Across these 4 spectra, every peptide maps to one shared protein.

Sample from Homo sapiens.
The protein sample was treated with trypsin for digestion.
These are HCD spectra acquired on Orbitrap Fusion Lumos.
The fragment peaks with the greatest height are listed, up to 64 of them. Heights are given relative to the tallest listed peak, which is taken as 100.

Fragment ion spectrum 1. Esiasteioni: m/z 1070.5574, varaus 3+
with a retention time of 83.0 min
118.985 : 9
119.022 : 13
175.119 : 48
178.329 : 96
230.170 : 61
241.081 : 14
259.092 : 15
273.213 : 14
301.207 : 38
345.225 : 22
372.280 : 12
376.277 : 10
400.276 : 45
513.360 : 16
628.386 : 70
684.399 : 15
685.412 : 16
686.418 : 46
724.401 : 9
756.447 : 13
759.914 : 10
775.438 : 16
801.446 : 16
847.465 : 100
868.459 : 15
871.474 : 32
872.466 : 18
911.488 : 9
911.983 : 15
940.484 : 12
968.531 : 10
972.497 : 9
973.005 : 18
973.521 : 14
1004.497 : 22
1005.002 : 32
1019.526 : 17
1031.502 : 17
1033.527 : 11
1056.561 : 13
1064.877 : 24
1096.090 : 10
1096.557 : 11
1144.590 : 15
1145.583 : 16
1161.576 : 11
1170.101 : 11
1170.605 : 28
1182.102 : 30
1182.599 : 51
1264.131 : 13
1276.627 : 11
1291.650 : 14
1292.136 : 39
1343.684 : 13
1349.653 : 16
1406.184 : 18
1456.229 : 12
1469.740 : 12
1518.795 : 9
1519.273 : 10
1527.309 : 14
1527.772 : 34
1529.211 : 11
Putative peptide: (+229.16)-AVLDGADC(+57.02)IMLSGETAK(+229.16)GDYPLEAVR
Estimated confidence: 99%
Assigned peaks: 175.12 = y1 | 230.17 = whole tag | 273.21 = a1 | 301.21 = b1 | 345.23 = y3 | 372.28 = a2 | 400.28 = b2 | 513.36 = b3 | 628.39 = b4 | 684.40 = y6 | 685.41 = b5 | 724.40 = y11²⁺ | 756.45 = b6 | 847.47 = y7 | 871.47 = b7 | 911.49 = y15²⁺ | 911.98 = y15²⁺+i | 1019.53 = y9 | 1031.50 = b8 | 1064.88 = precursor-NH3³⁺ | 1096.09 = b17²⁺ | 1144.59 = b9 | 1161.58 = y19-NH3²⁺ | 1170.10 = y19²⁺ | 1170.61 = y19²⁺+i | 1182.10 = b19²⁺ | 1182.60 = b19²⁺+i | 1291.65 = y22²⁺

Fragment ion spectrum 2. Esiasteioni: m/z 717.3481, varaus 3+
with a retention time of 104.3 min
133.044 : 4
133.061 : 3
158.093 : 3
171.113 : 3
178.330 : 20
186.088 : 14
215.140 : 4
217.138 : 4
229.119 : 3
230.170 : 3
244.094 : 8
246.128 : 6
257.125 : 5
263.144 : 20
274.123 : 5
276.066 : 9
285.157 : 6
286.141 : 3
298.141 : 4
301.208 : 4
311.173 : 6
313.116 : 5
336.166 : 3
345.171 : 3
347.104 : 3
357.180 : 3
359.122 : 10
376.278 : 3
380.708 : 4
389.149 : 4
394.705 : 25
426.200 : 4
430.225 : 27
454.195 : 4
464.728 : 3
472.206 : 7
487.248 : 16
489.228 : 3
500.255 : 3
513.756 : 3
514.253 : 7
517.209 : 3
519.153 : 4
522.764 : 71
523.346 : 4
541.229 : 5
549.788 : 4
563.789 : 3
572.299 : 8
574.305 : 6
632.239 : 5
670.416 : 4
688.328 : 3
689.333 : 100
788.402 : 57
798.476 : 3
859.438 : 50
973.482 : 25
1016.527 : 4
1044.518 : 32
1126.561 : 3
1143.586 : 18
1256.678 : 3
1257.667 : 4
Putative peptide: (+229.16)-AEGSDVANAVLDGADC(+57.02)IML
Estimated confidence: 99%
Assigned peaks: 133.04 = imm. C(cam) | 158.09 = int(AN-CO) | 171.11 = int(VA) | 186.09 = int(AN) | 229.12 = int(LD) | 230.17 = whole tag | 244.09 = int(DGA) | 246.13 = int(C(+57.02)I-CO) | 257.13 = int(ANA) | 263.14 = y2 | 274.12 = int(C(+57.02)I) | 276.07 = int(DC(+57.02)) | 285.16 = int(VAN) | 286.14 = int(DVA) | 301.21 = b1 | 347.10 = int(ADC(+57.02)) | 357.18 = int(LDGA) | 359.12 = int(DGAD) | 389.15 = int(DC(+57.02)I) | 574.31 = b4 | 689.33 = b5 | 788.40 = b6 | 859.44 = b7 | 973.48 = b8 | 1016.53 = a9 | 1044.52 = b9 | 1126.56 = b10-NH3 | 1143.59 = b10 | 1256.68 = b11

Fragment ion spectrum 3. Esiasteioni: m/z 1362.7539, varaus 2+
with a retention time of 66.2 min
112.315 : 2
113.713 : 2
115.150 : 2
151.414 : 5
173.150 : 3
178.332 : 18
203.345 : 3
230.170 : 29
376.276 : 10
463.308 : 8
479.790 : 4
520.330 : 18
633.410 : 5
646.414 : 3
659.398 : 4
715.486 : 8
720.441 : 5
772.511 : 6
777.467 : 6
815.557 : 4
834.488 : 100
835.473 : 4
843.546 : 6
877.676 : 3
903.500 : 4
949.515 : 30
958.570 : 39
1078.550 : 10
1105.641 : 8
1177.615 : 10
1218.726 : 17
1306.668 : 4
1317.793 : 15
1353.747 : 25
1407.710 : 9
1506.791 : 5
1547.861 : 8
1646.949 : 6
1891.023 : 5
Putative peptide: (+229.16)-QK(+229.16)GADFLVTEVEN(+0.98)GGSLGSK(+229.16)
Estimated confidence: 99%
Assigned peaks: 230.17 = whole tag | 376.28 = y1 | 463.31 = y2 | 520.33 = y3 | 633.41 = y4 | 715.49 = b2 | 720.44 = y5 | 772.51 = b3 | 777.47 = y6 | 834.49 = y7 | 843.55 = b4 | 949.52 = y8 | 958.57 = b5 | 1078.55 = y9 | 1105.64 = b6 | 1177.62 = y10 | 1218.73 = b7 | 1306.67 = y11 | 1317.79 = b8 | 1353.75 = precursor-H2O²⁺ | 1407.71 = y12 | 1506.79 = y13 | 1646.95 = b11 | 1891.02 = b13

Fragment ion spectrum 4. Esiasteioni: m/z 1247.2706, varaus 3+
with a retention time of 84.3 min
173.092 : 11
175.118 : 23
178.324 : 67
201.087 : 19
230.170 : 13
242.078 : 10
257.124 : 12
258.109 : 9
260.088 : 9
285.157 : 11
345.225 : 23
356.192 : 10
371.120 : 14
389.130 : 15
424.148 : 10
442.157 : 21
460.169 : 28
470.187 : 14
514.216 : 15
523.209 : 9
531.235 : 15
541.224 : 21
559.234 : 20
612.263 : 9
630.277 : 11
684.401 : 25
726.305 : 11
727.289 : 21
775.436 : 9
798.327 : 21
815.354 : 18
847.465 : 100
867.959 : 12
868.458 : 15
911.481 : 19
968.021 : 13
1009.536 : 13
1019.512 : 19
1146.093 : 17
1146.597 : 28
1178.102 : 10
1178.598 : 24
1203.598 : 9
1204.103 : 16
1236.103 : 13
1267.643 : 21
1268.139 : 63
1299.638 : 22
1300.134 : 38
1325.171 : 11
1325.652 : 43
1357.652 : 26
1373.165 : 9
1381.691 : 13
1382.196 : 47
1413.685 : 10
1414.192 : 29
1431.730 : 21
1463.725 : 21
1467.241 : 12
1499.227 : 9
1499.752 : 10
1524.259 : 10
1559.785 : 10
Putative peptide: AEGSDVANAVLDGADC(+57.02)IM(+15.99)LSGETAK(+229.16)GDYPLEAVR
Estimated confidence: 99%
Assigned peaks: 173.09 = a2 | 175.12 = y1 | 201.09 = b2 | 230.17 = whole tag | 242.08 = int(GSD-H2O) | 257.12 = int(ANA) | 258.11 = b3 | 260.09 = int(GSD) | 285.16 = int(VAN) | 345.23 = y3 | 356.19 = int(VANA) | 389.13 = int(EGSD) | 442.16 = b5-H2O | 460.17 = b5 | 541.22 = b6-H2O | 559.23 = b6 | 612.26 = b7-H2O | 630.28 = b7 | 684.40 = y6 | 726.31 = b8-H2O | 727.29 = b8-NH3 | 798.33 = b9-NH3 | 815.35 = b9 | 847.47 = y7 | 867.96 = y14²⁺ | 868.46 = y14²⁺+i | 911.48 = y15²⁺ | 968.02 = y16²⁺ | 1019.51 = y9 | 1146.09 = y19-CH4SO²⁺ | 1146.60 = y19-CH4SO²⁺+i | 1178.10 = y19²⁺ | 1178.60 = y19²⁺+i | 1267.64 = y22-CH4SO²⁺ | 1268.14 = y22-CH4SO²⁺+i | 1299.64 = y22²⁺ | 1300.13 = y22²⁺+i | 1381.69 = y24-CH4SO²⁺ | 1413.69 = y24²⁺ | 1414.19 = y24²⁺+i

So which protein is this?
Pyruvate kinase PKM (PKM, P14618).

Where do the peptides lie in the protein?
QKGADFLVTEVENGGSLGSK (187-206), AEGSDVANAVLDGADCIML (343-361), AEGSDVANAVLDGADCIMLSGETAKGDYPLEAVR (343-376), AVLDGADCIMLSGETAKGDYPLEAVR (351-376).

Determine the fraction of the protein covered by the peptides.
54 out of 531 residues (10%).